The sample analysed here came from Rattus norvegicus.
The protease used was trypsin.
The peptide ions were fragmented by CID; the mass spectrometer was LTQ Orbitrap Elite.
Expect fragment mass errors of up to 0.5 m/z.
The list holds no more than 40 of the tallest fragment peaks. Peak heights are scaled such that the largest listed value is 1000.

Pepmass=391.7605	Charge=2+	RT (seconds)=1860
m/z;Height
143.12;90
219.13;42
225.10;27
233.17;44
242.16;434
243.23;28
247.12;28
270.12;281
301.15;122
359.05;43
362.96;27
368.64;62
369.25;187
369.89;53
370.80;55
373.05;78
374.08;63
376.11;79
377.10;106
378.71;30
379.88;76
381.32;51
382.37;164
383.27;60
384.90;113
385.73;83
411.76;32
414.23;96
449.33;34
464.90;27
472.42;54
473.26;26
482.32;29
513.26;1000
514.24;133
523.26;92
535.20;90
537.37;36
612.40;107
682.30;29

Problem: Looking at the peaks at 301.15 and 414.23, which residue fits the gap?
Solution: The two peaks differ by 113.08; this matches leucine or isoleucine (L/I), residue mass 113.08.

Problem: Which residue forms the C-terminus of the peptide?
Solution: Lysine (K)

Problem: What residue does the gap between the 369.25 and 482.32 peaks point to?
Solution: The gap equals 113.07 and corresponds to leucine or isoleucine (L/I), which has a residue mass of 113.08.

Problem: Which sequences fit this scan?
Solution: {"(+57.02)-IVVIPGK": "highly likely, 85%", "none of these": "less likely, 15%"}

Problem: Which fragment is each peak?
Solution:
143.12 a1+
242.16 a2+
270.12 b2+
301.15 y3+
369.25 b3+
414.23 y4+
482.32 b4+
513.26 y5+
514.24 y5+ isotope
612.40 y6+

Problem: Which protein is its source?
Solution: Histone-arginine methyltransferase CARM1 (Carm1, Q4AE70), residues 236 to 242.

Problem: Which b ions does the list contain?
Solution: b2, b3 and b4.